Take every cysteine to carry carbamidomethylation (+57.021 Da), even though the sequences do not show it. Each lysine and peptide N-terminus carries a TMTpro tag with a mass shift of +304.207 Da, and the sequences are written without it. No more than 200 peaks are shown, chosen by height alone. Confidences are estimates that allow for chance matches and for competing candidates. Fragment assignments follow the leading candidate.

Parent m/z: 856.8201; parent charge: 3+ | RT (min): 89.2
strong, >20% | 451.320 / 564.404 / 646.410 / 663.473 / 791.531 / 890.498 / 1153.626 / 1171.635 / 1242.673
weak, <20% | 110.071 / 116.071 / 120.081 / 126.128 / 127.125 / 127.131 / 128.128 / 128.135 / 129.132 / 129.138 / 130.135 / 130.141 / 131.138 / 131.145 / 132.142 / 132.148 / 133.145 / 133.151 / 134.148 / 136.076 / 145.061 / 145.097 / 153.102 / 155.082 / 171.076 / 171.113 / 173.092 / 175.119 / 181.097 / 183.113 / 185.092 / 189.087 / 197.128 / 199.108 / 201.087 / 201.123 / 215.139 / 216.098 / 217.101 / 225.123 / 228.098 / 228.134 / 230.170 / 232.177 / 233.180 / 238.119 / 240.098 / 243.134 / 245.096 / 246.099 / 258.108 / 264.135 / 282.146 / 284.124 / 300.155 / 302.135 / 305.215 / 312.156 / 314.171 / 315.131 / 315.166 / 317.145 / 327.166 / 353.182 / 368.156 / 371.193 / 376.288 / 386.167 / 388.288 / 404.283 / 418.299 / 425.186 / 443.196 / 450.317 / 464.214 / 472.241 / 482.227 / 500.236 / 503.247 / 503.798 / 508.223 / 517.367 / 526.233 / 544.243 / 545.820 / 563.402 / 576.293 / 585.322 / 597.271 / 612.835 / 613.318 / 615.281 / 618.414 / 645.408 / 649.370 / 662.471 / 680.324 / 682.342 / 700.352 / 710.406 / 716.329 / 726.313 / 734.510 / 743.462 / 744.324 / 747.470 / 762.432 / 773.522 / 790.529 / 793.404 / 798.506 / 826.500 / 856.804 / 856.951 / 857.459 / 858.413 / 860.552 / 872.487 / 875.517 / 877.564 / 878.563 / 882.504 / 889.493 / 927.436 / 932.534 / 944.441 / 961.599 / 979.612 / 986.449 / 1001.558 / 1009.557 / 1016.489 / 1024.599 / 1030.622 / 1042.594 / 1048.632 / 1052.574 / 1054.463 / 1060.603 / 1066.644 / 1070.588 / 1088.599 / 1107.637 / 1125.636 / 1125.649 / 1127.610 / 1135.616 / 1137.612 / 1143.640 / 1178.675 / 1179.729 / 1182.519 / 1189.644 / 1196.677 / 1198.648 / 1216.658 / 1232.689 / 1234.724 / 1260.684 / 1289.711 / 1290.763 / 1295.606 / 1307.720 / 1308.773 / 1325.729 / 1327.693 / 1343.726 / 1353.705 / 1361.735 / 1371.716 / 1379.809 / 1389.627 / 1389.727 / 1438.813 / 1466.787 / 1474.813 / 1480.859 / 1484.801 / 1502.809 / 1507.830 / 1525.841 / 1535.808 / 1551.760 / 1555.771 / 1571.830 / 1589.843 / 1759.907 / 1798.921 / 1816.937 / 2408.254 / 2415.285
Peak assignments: 890.498 [b5], 646.410 [b3], 564.404 [y2], 451.320 [y1], 1242.673 [b9-H2O], 791.531 [y5], 1171.635 [b8-H2O], 663.473 [y3], 1389.727 [b10], 1066.644 [y8], 1088.599 [b7], 878.563 [y6], 500.236 [int. PTTAE], 826.500 [b5-CH4SO], 126.128 [reporter ion], 127.125 [reporter ion], 128.135 [reporter ion], 404.283 [b1], 132.148 [reporter ion], 131.138 [reporter ion], 133.145 [reporter ion], 130.135 [reporter ion], 734.510 [y4], 127.131 [reporter ion], 979.612 [y7], 129.132 [reporter ion], 282.146 [int. PTT-H2O], 517.367 [b2], 131.145 [reporter ion], 132.142 [reporter ion], 134.148 [reporter ion], 130.141 [reporter ion], 133.151 [reporter ion], 1371.716 [b10-H2O], 128.128 [reporter ion], 743.462 [b4], 1260.684 [b9], 129.138 [reporter ion], 245.096 [int. PM(+15.99)], 1189.644 [b8], 1325.729 [b10-CH4SO], 1502.809 [b11], 1070.588 [b7-H2O], 872.487 [b5-H2O], 1179.729 [y9], 302.135 [int. TAE], 305.215 [intact tag], 613.318 [int. PTTAEI], 181.097 [int. PT-H2O], 1438.813 [b11-CH4SO], 371.193 [int. PTTA], 1589.843 [b12], 199.108 [int. PT], 173.092 [int. TA], 1196.677 [b9-CH4SO], 1024.599 [b7-CH4SO], 171.113 [int. AV], 618.414 [a3], 201.087 [int. AE], 443.196 [int. PM(+15.99)PT], 300.155 [int. PTT], 1308.773 [y10], 171.076 [int. ST-H2O], 376.288 [a1], 1048.632 [y8-H2O], 1484.801 [b11-H2O], 1379.809 [y11], 216.098 [int. SGA], 201.123 [int. IS], 1060.603 [a7], 315.166 [int. SGAV], 1525.841 [b12-CH4SO], 961.599 [y7-H2O], 1125.649 [b8-CH4SO], 317.145 [int. TSGA], 284.124 [int. TAE-H2O], 155.082 [int. TA-H2O], 615.281 [int. PM(+15.99)PTTA], 215.139 [int. LE-CO], 544.243 [int. PM(+15.99)PTT], 228.134 [int. GAV], 1571.830 [b12-H2O], 860.552 [y6-H2O], 145.097 [int. TA-CO], 314.171 [int. AEI], 246.099 [int. PM(+15.99) isotope], 1759.907 [b14-H2O], 1480.859 [y12], 189.087 [int. ST], 1816.937 [b15-H2O], 243.134 [int. LE], 1474.813 [a11], 1290.763 [y10-H2O], 217.101 [int. PM(+15.99)-CO], 1232.689 [a9], 1361.735 [a10], 183.113 [int. IS-H2O], 145.061 [int. SG], 225.123 [int. LE-H2O]
Proposed sequence: VLEPM(+15.99)PTTAEISTSGAVLK, 99%
Modified residues: oxidation on M5
Calculated mass: 2567.4377 Da
Precursor error: +0.3 ppm
Intensity explained: 82%
Bonds covered: 17 of 18
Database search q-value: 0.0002
Organism: Rattus norvegicus
Neutral mass: 2567.438 Da

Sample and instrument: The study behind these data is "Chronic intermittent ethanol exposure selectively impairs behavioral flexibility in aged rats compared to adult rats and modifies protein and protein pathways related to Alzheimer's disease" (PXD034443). The sample under study is from Rattus norvegicus. Hippocampus homogenized in 8 M urea/HEPES by sonication, reduced with TCEP, alkylated with iodoacetamide, trypsin digested; TMTpro labelled, fractionated, phosphopeptides enriched for phospho runs; analysed on Q Exactive HF. Experimental condition: material: hippocampus; time: young adult (8 weeks old at start); tmt mix: ethanol gavage and water gavage rats; fraction: 5. Protease for the digest: trypsin. Instrument | Q Exactive HF.